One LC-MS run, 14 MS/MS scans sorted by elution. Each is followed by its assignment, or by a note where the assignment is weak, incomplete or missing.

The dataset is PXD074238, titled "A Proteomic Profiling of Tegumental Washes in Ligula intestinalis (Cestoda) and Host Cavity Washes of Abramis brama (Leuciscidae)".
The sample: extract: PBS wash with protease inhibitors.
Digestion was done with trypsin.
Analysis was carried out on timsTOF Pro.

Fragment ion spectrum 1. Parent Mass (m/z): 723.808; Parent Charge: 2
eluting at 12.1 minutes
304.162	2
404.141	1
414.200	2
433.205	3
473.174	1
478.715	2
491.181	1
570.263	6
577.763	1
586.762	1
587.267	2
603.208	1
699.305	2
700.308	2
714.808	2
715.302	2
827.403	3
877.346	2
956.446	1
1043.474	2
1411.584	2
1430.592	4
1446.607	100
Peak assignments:
* 304.162 = y2
* 433.205 = y3
* 570.263 = y4
* 699.305 = y5
* 827.403 = y6
* 414.200 = y6 2+
* 956.446 = y7
* 1043.474 = y8
* 586.762 = y9 2+
* 404.141 = b3
* 491.181 = b4
* 877.346 = b7
* 577.763 = y9-H2O 2+
* 473.174 = b4-H2O
* 714.808 = parent-H2O 2+
* 715.302 = parent-NH3 2+
* 1446.607 = parent
What it could be:
1. [Gln->pyro-Glu]-QYESEKEHEER - 0.99
Share of listed intensity explained: 91%

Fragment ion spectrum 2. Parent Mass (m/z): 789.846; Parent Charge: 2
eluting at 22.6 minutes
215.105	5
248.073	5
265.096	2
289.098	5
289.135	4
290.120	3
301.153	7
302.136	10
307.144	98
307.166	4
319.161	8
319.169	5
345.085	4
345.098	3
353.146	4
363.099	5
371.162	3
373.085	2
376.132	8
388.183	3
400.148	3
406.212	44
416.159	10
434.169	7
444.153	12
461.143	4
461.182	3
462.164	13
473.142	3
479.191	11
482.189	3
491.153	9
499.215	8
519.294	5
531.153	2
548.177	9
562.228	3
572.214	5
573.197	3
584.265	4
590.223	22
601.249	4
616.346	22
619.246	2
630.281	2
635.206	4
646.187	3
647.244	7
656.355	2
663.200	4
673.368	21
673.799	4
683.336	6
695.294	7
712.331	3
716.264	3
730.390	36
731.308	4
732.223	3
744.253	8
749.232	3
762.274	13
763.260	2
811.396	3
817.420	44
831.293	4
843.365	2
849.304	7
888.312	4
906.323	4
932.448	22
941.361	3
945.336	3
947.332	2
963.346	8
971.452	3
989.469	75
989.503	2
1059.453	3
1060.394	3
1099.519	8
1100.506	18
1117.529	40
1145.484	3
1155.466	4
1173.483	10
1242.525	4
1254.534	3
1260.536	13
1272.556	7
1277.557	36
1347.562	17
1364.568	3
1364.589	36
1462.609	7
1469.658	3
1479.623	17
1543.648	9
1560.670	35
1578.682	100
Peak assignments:
* 307.144 = y2
* 406.212 = y3
* 519.294 = y4
* 616.346 = y5
* 673.368 = y6
* 730.390 = y7
* 817.420 = y8
* 932.448 = y9
* 989.469 = y10
* 1117.529 = y11
* 1277.557 = y12
* 1364.589 = y13
* 1479.623 = y14
* 215.105 = b2
* 302.136 = b3
* 462.164 = b4
* 590.223 = b5
* 647.244 = b6
* 762.274 = b7
* 849.304 = b8
* 906.323 = b9
* 963.346 = b10
* 1060.394 = b11
* 1173.483 = b12
* 1272.556 = b13
* 289.135 = y2-H2O
* 971.452 = y10-H2O
* 1099.519 = y11-H2O
* 1100.506 = y11-NH3
* 1260.536 = y12-NH3
* 630.281 = y12-H2O 2+
* 1347.562 = y13-NH3
* 673.799 = y13-H2O 2+
* 731.308 = y14-H2O 2+
* 444.153 = b4-H2O
* 572.214 = b5-H2O
* 573.197 = b5-NH3
* 744.253 = b7-H2O
* 831.293 = b8-H2O
* 888.312 = b9-H2O
* 945.336 = b10-H2O
* 1155.466 = b12-H2O
* 1254.534 = b13-H2O
* 434.169 = a4
* 562.228 = a5
* 619.246 = a6
* 1145.484 = a12
* 1578.682 = parent
* 289.098 = internal C[Carbamidomethyl]Q
* 345.085 = internal DSC[Carbamidomethyl]-H2O
* 363.099 = internal DSC[Carbamidomethyl]
* 461.143 = internal C[Carbamidomethyl]QGD
* 491.153 = internal DSC[Carbamidomethyl]Q
What it could be:
1. VDSC[Carbamidomethyl]QGDSGGPLVC[Carbamidomethyl]K - 0.99
Share of listed intensity explained: 79%

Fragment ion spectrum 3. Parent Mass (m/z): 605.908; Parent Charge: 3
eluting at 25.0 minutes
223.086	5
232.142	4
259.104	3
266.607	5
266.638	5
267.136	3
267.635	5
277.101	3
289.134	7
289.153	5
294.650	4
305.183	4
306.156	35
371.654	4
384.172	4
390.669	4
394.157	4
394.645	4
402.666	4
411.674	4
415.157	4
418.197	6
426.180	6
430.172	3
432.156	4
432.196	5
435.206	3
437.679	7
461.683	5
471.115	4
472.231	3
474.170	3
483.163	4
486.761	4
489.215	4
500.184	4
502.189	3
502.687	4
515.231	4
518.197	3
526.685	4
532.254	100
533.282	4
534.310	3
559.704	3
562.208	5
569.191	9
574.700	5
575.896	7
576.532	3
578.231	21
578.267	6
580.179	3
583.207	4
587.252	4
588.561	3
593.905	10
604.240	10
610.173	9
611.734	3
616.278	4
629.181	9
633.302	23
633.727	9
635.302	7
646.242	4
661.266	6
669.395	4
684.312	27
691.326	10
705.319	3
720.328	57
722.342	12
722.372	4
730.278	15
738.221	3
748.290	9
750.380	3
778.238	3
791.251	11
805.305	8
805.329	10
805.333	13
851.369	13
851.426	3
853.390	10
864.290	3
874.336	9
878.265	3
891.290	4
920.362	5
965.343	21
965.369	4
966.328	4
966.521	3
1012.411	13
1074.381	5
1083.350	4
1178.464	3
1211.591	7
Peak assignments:
* 306.156 = y2
* 435.206 = y3
* 532.254 = y4
* 633.302 = y5
* 720.328 = y6
* 851.369 = y7
* 578.231 = y10 2+
* 489.215 = b4
* 604.240 = b5
* 661.266 = b6
* 748.290 = b7
* 805.305 = b8
* 965.343 = b9
* 289.134 = y2-NH3
* 515.231 = y4-NH3
* 616.278 = y5-NH3
* 730.278 = b7-H2O
* 394.157 = b8-H2O 2+
* 394.645 = b8-NH3 2+
* 474.170 = b9-H2O 2+
* 583.207 = b11-H2O 2+
* 633.727 = b12-H2O 2+
What it could be:
1. KNDMDGSGC[Carbamidomethyl]MSTPEMR - 0.99
Share of listed intensity explained: 46%

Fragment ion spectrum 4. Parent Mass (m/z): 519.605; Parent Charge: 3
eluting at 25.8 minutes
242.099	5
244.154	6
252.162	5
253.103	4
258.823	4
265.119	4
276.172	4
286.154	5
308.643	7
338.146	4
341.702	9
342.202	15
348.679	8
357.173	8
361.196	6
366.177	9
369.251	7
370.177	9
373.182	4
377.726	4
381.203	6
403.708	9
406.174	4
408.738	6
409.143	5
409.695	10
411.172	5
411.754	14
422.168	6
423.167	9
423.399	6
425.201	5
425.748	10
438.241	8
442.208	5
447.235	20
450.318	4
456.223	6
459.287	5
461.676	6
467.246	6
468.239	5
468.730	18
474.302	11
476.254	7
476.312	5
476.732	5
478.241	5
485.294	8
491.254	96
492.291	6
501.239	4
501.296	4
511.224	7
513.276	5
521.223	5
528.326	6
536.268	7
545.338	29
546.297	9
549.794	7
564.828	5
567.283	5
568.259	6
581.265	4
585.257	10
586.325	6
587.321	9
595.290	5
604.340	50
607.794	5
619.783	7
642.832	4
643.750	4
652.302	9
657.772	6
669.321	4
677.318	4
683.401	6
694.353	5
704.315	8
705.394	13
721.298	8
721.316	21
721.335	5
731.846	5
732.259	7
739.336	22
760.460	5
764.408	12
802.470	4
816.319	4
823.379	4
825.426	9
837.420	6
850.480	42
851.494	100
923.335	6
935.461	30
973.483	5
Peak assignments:
* 276.172 = y2
* 491.254 = y4
* 604.340 = y5
* 705.394 = y6
* 366.177 = b3
* 595.290 = b5
* 652.302 = b6
* 739.336 = b7
* 370.177 = b7 2+
* 373.182 = y3-NH3
* 586.325 = y5-H2O
* 587.321 = y5-NH3
* 721.335 = b7-H2O
* 935.461 = b9-H2O
* 468.239 = b9-H2O 2+
* 468.730 = b9-NH3 2+
What it could be:
1. LDHQTGSLTITNTR - 0.99
Share of listed intensity explained: 29%

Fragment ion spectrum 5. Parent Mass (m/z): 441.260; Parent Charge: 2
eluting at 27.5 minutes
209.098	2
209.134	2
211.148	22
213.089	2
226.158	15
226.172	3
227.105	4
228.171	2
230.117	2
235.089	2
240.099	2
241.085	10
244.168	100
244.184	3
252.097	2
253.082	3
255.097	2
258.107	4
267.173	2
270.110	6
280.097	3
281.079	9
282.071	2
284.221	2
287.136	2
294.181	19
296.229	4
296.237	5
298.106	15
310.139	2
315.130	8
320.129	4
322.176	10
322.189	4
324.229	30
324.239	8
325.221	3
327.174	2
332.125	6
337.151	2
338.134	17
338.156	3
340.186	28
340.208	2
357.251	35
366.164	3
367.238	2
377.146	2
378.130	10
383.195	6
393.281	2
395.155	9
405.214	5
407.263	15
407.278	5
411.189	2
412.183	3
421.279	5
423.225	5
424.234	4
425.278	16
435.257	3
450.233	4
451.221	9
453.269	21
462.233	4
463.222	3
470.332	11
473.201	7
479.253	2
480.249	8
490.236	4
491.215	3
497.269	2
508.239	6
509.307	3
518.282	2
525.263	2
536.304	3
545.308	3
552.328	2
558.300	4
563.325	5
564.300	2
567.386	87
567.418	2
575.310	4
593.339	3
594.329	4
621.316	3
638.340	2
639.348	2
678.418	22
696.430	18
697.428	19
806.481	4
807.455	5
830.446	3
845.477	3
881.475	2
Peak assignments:
* 244.168 = y2
* 357.251 = y3
* 470.332 = y4
* 567.386 = y5
* 696.430 = y6
* 315.130 = b3
* 412.183 = b4
* 525.263 = b5
* 638.340 = b6
* 678.418 = y6-H2O
* 340.208 = y6-NH3 2+
* 806.481 = y7-H2O
* 807.455 = y7-NH3
* 298.106 = b3-NH3
* 395.155 = b4-NH3
* 508.239 = b5-NH3
* 621.316 = b6-NH3
* 287.136 = a3
* 497.269 = a5
* 227.105 = internal EP
* 240.099 = internal QE-H2O
* 258.107 = internal QE
* 322.176 = internal EPL-H2O
* 324.229 = internal PLI
* 340.186 = internal EPL
* 421.279 = internal PLIP
* 453.269 = internal EPLI
What it could be:
1. GQEPLIPK - 0.98
Share of listed intensity explained: 55%

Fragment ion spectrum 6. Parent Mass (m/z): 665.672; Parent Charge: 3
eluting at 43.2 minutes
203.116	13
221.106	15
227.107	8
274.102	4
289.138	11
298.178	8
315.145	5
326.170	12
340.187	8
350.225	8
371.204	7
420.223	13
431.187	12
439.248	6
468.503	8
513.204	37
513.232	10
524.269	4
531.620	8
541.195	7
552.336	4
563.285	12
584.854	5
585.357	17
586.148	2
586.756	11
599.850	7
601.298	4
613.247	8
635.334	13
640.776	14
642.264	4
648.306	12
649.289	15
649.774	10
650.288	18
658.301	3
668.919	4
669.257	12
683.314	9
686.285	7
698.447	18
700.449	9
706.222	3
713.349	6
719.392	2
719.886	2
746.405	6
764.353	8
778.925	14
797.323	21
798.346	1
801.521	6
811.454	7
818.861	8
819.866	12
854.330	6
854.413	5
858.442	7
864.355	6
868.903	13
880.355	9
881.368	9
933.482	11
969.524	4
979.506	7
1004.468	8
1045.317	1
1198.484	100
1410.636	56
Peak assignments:
* 585.357 = y5
* 698.447 = y6
* 599.850 = y10 2+
* 541.195 = b4
* 669.257 = b5
* 797.323 = b6
* 1198.484 = b9
* 649.289 = b10 2+
* 1410.636 = b11
* 818.861 = b13 2+
* 719.392 = y12-NH3 2+
* 933.482 = y15-H2O 2+
* 880.355 = b7-H2O
* 640.776 = b10-NH3 2+
* 513.204 = a4
* 326.170 = internal PEV
* 340.187 = internal IPE
What it could be:
1. [Gln->pyro-Glu]-QYEHQQTYHVIPEVIK - 0.90
Share of listed intensity explained: 46%

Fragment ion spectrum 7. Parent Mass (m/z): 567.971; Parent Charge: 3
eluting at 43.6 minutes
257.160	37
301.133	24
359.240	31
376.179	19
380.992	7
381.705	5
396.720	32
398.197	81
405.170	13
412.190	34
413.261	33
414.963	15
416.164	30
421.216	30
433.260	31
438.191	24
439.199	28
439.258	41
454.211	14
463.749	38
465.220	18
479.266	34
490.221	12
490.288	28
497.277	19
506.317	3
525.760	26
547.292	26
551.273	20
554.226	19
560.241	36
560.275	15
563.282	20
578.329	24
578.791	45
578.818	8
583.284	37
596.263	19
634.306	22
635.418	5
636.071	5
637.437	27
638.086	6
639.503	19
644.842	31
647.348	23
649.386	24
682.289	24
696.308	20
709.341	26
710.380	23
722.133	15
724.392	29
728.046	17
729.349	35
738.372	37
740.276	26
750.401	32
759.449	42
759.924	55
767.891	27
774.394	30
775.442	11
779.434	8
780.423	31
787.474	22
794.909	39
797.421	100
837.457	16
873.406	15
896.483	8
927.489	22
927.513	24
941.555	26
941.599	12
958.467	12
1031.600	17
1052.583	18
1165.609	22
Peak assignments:
* 359.240 = y3
* 506.317 = y4
* 797.421 = y7
* 896.483 = y8
* 497.277 = y9 2+
* 644.842 = y12 2+
* 794.909 = y14 2+
* 551.273 = b4
* 709.341 = b6
* 779.434 = y7-H2O
* 634.306 = b5-H2O
What it could be:
1. IYHHTGPVSGFFALR - 0.99
Share of listed intensity explained: 16%

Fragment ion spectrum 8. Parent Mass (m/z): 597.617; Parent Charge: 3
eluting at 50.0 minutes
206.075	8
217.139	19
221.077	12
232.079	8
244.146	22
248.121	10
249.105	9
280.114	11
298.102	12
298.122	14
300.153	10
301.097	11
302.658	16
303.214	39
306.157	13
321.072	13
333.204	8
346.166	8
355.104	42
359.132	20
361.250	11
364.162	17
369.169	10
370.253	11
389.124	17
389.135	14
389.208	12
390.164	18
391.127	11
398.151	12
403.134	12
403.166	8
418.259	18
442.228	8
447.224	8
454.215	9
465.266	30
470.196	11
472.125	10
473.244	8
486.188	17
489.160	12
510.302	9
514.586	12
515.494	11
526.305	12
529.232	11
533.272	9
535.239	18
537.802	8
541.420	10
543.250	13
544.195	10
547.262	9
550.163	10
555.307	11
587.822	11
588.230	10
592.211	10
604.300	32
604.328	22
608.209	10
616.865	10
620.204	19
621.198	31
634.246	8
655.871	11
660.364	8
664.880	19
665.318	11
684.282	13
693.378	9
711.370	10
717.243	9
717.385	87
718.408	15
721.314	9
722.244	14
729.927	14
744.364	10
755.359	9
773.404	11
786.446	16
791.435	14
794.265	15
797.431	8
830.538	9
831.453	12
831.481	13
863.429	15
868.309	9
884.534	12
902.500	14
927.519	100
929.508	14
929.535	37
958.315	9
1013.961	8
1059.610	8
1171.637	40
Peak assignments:
* 303.214 = y2
* 533.272 = y4
* 604.300 = y5
* 302.658 = y5 2+
* 717.385 = y6
* 927.519 = y8
* 537.802 = y9 2+
* 1171.637 = y10
* 232.079 = b2
* 489.160 = b4
* 620.204 = b5
* 717.243 = b6
* 389.135 = internal C[Carbamidomethyl]PM
* 486.188 = internal C[Carbamidomethyl]PMP
What it could be:
1. AC[Carbamidomethyl]C[Carbamidomethyl]PMPFPIIADDKR - 0.99
Share of listed intensity explained: 27%

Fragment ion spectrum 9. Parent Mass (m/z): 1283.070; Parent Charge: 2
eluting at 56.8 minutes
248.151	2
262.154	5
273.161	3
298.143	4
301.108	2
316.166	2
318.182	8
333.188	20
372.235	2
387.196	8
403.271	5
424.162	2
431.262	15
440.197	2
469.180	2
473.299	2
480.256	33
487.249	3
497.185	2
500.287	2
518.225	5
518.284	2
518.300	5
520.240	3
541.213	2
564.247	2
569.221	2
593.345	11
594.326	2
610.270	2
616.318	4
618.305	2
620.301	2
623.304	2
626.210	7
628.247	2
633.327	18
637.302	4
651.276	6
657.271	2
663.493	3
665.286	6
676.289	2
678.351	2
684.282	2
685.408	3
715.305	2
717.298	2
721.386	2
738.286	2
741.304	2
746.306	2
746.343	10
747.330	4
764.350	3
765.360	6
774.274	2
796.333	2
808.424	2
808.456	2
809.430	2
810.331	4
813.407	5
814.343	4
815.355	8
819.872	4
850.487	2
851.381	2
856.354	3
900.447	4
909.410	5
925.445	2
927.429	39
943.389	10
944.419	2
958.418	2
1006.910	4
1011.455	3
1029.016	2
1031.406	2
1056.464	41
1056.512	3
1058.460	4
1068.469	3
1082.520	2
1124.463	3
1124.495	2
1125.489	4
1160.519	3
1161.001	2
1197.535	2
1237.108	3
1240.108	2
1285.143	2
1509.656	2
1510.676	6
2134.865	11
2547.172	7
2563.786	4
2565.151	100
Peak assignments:
* 262.154 = y2
* 333.188 = y3
* 480.256 = y4
* 1509.656 = y14
* 819.872 = y15 2+
* 2134.865 = y19
* 1124.495 = y20 2+
* 318.182 = b3
* 431.262 = b4
* 518.300 = b5
* 633.327 = b6
* 764.350 = b7
* 927.429 = b8
* 1056.464 = b9
* 316.166 = y3-NH3
* 958.418 = y17-NH3 2+
* 500.287 = b5-H2O
* 746.343 = b7-H2O
* 909.410 = b8-H2O
* 403.271 = a4
* 2565.151 = parent
What it could be:
1. FVAISDMYEPTDDGTESQVFASR - 0.90
Share of listed intensity explained: 57%

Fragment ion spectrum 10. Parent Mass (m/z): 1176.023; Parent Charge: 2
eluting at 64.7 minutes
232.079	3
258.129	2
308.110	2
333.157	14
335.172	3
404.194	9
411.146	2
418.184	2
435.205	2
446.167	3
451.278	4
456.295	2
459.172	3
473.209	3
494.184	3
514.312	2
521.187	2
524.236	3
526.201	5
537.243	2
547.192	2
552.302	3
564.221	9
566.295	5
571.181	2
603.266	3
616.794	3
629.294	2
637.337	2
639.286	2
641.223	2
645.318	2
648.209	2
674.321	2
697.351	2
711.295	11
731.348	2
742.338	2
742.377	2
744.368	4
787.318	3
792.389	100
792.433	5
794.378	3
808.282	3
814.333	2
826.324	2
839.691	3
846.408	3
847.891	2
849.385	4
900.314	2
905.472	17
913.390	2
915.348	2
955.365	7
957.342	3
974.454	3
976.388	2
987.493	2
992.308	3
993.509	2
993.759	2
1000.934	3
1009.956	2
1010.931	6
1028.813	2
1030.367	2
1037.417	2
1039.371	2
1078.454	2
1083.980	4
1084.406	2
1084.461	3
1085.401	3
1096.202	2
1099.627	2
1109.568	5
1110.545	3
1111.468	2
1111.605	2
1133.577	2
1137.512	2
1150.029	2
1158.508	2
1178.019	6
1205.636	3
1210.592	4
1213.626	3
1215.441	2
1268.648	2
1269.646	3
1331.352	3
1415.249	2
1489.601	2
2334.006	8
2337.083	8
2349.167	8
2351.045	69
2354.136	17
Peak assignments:
* 1210.592 = y10
* 333.157 = b3
* 404.194 = b4
* 564.221 = b5
* 711.295 = b6
* 826.324 = b7
* 955.365 = b8
* 1084.406 = b9
* 1000.934 = y17-H2O 2+
* 547.192 = b5-NH3
What it could be:
1. NAFAC[Carbamidomethyl]FDEEGSGFIHEDHLR - 0.90
Share of listed intensity explained: 12%

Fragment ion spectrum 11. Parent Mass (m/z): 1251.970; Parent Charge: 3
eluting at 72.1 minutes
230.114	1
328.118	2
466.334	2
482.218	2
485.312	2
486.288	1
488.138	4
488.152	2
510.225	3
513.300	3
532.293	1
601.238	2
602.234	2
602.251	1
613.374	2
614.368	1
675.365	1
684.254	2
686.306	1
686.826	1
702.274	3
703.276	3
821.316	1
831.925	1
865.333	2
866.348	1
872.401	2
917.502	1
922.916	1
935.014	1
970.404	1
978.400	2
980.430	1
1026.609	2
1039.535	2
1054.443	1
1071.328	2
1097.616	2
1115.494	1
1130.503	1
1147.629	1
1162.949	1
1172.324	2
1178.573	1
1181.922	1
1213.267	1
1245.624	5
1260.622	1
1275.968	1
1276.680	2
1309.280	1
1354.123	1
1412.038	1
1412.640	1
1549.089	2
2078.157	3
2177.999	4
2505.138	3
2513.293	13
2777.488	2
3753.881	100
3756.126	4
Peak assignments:
* 532.293 = y4
* 2078.157 = y19
* 328.118 = b3
* 488.138 = b4
* 601.238 = b5
* 702.274 = b6
* 865.333 = b7
* 684.254 = b6-H2O
* 3753.881 = parent
What it could be:
1. DPDC[Carbamidomethyl]LTYLYYSAVDPIRDTNSGLVGPLLIC[Carbamidomethyl]KPK - 0.60

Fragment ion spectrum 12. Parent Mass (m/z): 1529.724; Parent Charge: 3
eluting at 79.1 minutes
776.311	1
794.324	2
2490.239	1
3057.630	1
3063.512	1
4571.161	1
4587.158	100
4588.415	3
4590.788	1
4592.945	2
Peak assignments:
* 2490.239 = y22
* 794.324 = b7
* 776.311 = b7-H2O
What it could be:
1. IYEDSDAPLQLKGFYEEVSSPLLSEVNFHYPDNTVNSLTR - 0.60

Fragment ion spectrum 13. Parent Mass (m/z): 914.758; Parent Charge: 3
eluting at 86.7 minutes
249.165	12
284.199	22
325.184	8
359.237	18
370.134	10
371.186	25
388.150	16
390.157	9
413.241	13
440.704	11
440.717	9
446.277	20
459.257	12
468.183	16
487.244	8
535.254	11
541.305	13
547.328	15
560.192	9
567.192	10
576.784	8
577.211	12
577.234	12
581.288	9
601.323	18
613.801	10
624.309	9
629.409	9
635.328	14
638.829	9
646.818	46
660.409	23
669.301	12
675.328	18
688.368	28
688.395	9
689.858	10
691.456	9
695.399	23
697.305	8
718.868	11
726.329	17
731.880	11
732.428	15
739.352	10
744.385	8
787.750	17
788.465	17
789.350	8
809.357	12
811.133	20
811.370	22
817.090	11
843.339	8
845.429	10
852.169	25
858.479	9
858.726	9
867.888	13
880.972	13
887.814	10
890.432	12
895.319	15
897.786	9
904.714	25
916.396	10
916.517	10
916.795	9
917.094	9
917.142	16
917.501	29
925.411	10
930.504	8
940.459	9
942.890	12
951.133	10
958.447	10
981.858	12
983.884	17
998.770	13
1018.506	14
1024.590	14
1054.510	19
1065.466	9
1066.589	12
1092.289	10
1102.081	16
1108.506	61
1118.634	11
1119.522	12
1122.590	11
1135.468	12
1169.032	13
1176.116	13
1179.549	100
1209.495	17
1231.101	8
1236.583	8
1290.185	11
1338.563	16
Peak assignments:
* 635.328 = y5
* 1065.466 = y8
* 669.301 = y12 2+
* 1231.101 = y23 2+
* 468.183 = b5
* 809.357 = b8
* 440.704 = b9 2+
* 1108.506 = b11
* 1179.549 = b12
* 646.818 = b13 2+
* 731.880 = b15 2+
* 1054.510 = b21 2+
* 1135.468 = y9-NH3
* 958.447 = y18-H2O 2+
* 284.199 = internal LLG
* 413.241 = internal IALD
What it could be:
1. SGHDAPMIALDALLGAGSDWEELMSR - 0.90
Share of listed intensity explained: 25%

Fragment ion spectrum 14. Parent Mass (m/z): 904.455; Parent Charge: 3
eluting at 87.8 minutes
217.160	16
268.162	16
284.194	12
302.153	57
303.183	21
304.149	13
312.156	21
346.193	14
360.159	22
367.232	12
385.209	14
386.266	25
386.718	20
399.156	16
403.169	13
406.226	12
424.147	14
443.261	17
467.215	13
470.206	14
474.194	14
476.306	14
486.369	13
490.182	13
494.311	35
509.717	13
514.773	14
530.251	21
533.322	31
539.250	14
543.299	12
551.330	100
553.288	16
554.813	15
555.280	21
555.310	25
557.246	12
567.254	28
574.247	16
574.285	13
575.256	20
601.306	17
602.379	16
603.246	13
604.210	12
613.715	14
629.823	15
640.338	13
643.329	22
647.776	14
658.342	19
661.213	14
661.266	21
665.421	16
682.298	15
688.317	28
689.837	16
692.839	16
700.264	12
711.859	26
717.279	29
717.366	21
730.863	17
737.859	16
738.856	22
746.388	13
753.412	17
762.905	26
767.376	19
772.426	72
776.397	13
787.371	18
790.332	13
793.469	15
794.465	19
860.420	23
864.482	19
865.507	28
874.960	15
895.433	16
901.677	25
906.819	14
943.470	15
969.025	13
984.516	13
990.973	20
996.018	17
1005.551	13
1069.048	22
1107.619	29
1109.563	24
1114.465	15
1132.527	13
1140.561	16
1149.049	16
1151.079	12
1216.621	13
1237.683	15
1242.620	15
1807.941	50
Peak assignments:
* 494.311 = y4
* 551.330 = y5
* 793.469 = y7
* 864.482 = y8
* 1237.683 = y11
* 969.025 = y17 2+
* 1069.048 = y19 2+
* 1149.049 = y20 2+
* 302.153 = b3
* 996.018 = y18-NH3 2+
* 1140.561 = y20-NH3 2+
What it could be:
1. MIGIC[Carbamidomethyl]EAENLMLVMELAELGPLHK - 0.90
Share of listed intensity explained: 17%